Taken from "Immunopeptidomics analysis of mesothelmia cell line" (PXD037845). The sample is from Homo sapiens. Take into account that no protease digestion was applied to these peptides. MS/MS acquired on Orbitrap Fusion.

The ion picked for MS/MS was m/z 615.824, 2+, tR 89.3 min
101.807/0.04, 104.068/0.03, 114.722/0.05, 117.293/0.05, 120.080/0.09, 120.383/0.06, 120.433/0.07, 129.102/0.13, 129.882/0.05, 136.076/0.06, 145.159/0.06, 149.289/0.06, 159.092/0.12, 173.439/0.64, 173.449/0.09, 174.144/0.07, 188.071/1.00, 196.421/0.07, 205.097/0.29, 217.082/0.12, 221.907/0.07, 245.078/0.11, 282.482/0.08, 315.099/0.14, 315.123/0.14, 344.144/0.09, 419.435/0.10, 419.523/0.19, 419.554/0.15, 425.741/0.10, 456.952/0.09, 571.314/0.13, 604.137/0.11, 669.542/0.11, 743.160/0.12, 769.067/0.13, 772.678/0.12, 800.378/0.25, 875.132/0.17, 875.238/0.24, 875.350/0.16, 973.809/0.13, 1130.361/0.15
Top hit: DEVKVNDLLW (confidence 99%)
Modifications: none; Chemical formula: C56H87N13O18; Matched intensity: 18%; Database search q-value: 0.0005; Source protein: Elongator complex protein 1 (ELP1, O95163); Species: Homo sapiens; Residues whose order the peaks leave open: D1-E2, K4-V5, N6-D7
Matched peaks:
- 205.097: y1
- 245.078: b2
- 344.144: b3
- 571.314: b5
- 800.378: b7
- 217.082: a2
- 159.092: imm W